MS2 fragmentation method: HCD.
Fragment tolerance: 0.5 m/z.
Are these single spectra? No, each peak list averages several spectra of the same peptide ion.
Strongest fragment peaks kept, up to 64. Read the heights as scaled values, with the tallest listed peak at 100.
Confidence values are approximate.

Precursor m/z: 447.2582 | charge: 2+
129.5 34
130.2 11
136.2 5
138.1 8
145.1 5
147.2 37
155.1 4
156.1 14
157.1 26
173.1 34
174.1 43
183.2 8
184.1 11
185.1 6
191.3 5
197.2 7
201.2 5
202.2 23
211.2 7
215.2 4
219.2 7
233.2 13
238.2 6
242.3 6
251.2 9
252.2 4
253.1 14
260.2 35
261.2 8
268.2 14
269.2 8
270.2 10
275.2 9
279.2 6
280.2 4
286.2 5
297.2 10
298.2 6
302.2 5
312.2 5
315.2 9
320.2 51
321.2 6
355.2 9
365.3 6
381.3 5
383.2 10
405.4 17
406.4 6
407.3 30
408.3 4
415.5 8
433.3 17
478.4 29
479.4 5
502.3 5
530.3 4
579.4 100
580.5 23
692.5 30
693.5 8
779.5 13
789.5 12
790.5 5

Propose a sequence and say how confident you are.
NSITAFIK
How sure: confident, 99%

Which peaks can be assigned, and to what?
579.4: y5, 174.1: a2, 147.2: y1, 260.2: y2, 407.3: y3, 692.5: y6, 478.4: y4, 202.2: b2, 580.5: y5 M+1, 779.5: y7, 184.1: b2-H2O, 297.2: b3-H2O, 315.2: b3, 693.5: y6 M+1, 242.3: y2-H2O, 479.4: y4 M+1, 408.3: y3 M+1